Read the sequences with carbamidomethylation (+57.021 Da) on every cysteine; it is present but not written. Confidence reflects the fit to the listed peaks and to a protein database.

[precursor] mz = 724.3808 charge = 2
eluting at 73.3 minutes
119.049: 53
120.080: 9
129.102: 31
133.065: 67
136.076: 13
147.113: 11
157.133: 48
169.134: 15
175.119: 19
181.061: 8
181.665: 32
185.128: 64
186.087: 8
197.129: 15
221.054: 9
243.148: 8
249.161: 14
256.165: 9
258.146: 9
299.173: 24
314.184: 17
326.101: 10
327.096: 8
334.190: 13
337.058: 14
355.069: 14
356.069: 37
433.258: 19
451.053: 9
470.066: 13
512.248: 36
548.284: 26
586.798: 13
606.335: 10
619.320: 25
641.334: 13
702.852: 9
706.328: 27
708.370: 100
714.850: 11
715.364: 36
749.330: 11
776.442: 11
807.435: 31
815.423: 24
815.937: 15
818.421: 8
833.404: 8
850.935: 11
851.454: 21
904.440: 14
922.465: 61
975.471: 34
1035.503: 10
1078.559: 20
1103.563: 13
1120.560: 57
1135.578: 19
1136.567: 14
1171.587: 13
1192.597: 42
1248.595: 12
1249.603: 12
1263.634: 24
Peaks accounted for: y5+ = 512.248; y7+ = 708.370; y8+ = 807.435; y9+ = 922.465; y11+ = 1078.559; y12+ = 1135.578; y13+ = 1192.597; y14+ = 1263.634; b2+ = 185.128; b3+ = 256.165; b8+ = 641.334; a2+ = 157.133; internal-AGG = 186.087; internal-PVH = 334.190; internal-VPVH = 433.258; internal-PVHVD = 548.284; internal-PVHVDA = 619.320
Proposed sequence: LAAGGGVDVPVHVDAA, probability 99%
Precursor error: +0.2 ppm
Bond coverage: 8 of 15
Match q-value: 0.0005
Protein: Glutamate decarboxylase (gadB, I6YG46)
Protein positions: 231-246
Protein's organism: Mycobacterium tuberculosis
Measured neutral mass: 1446.747 Da
Specificity: one end was not made by the enzyme
Residues whose order the peaks leave open: L1-A2, G6-V7, P10-V11, H12-A16

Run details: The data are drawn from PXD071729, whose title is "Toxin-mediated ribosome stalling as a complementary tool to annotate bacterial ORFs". The sample was prepared from Mycobacterium tuberculosis H37Rv. Proteins were digested with trypsin. Source instrument: Orbitrap Eclipse.